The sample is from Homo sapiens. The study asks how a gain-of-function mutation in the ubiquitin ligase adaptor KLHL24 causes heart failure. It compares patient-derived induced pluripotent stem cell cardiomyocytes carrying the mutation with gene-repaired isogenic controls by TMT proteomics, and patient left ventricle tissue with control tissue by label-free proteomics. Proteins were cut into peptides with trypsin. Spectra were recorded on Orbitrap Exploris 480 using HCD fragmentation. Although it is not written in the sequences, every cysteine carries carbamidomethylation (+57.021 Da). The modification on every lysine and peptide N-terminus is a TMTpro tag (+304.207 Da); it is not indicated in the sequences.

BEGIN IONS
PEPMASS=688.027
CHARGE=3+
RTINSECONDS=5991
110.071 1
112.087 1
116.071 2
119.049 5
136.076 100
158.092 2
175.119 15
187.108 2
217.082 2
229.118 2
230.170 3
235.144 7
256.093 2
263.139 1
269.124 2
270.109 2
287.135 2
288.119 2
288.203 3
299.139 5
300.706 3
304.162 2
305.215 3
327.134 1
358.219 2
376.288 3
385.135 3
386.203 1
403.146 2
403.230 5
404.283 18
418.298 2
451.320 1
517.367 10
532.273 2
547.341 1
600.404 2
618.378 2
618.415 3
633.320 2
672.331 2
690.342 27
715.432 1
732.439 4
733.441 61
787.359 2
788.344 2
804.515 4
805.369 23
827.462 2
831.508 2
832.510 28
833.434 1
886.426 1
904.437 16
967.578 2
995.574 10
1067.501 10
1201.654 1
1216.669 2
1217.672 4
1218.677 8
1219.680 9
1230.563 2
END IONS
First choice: VITDVYYVDGTEVER
How sure: secure
Runners-up: none
Modifications: only the fixed ones | Elemental formula: C86[13C]7H145N19[15N]2O31 | Protein match: TP53-binding protein 1 (TP53BP1, Q12888) | Residues: 1253-1267 | Organism: Homo sapiens | Residues whose order the peaks leave open: none
Ion assignments: 175.119 y1 +R, 304.162 y2 +E, 403.230 y3 +V, 532.273 y4 +E, 633.320 y5 +T, 690.342 y6 +G, 805.369 y7 +D, 904.437 y8 +V, 1067.501 y9 +Y, 1230.563 y10 +Y, 404.283 b1 +V, 517.367 b2 +I, 618.415 b3 +T, 733.441 b4 +D, 832.510 b5 +V, 995.574 b6 +Y, 158.092 y1-17, 287.135 y2-17, 386.203 y3-17, 672.331 y6-18, 787.359 y7-18, 788.344 y7-17, 886.426 y8-18, 600.404 b3-18, 715.432 b4-18, 376.288 a1, 804.515 a5, 967.578 a6, 217.082 int TD, 229.118 int EV, 235.144 int VY-28, 263.139 int VY, 270.109 int GTE-18, 288.119 int GTE, 299.139 int YY-28, 327.134 int YY, 403.146 int DGTE, 112.087 imm. R-17, 136.076 imm. Y, 305.215 tag ion